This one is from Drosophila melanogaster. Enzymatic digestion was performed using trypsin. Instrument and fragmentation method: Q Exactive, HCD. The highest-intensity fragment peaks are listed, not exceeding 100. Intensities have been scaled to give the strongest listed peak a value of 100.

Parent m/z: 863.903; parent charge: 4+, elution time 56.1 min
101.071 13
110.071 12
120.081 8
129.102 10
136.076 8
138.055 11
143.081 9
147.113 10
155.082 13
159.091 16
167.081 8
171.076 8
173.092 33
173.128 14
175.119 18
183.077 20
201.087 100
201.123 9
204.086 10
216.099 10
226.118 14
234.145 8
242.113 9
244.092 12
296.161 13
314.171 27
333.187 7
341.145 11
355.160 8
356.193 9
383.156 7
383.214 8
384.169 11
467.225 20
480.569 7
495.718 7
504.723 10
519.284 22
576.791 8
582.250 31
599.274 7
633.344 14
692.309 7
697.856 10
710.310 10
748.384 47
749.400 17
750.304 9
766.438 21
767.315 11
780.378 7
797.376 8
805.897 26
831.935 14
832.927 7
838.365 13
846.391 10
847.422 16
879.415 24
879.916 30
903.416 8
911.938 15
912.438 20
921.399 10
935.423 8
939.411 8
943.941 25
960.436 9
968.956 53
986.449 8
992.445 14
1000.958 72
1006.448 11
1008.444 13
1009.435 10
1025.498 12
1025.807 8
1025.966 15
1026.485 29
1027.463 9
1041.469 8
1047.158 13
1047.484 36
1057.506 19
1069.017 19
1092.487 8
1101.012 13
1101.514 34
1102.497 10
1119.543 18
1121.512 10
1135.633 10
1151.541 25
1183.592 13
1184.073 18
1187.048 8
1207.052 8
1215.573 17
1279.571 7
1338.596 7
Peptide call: EALPSGPQDQGATSINEM[Oxidation]DTELDRDAQAIHAR (very high)
Formula: C140H226N44O56S; Intensity explained: 68%; Bond coverage: 20 of 31; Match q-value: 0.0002; Order taken from the database: E1-A2, P4-Q8, D9-Q10, R24-D25, A26-I29, H30-A31
Ion assignments: {"101.07": "immonium Q", "110.07": "immonium H", "155.08": "GP internal", "173.09": "a2", "173.13": "SI-CO internal", "175.12": "y1", "183.08": "b2-H2O", "201.09": "b2", "201.12": "SI internal", "216.10": "QD-CO internal", "226.12": "PQ internal", "242.11": "PSG internal", "244.09": "QD internal", "296.16": "b3-H2O", "314.17": "b3", "341.15": "PQD internal", "383.21": "y3", "467.23": "PSGPQ internal", "519.28": "y9^2+", "576.79": "y10^2+", "582.25": "PSGPQD internal", "633.34": "y11^2+", "697.86": "y12^2+", "748.38": "y13^2+", "749.40": "y7-NH3", "766.44": "y7", "780.38": "b8", "797.38": "y14-NH3^2+", "805.90": "y14^2+", "847.42": "y15-CH4SO^2+", "879.42": "y15^2+", "879.92": "y15^2+ iso1", "911.94": "y16-CH4SO^2+", "912.44": "y16-CH4SO^2+ iso1", "935.42": "y16-NH3^2+", "943.94": "y16^2+", "968.96": "y17-CH4SO^2+", "992.45": "y17-NH3^2+", "1000.96": "y17^2+", "1006.45": "b10-NH3", "1025.50": "y18-CH4SO^2+", "1047.16": "y29^3+", "1047.48": "y29^3+ iso1", "1057.51": "y18^2+", "1069.02": "y19-CH4SO^2+", "1092.49": "y19-NH3^2+", "1101.01": "y19^2+", "1101.51": "y19^2+ iso1", "1151.54": "b12", "1187.05": "y21^2+", "1207.05": "y22-NH3^2+", "1215.57": "y22^2+"}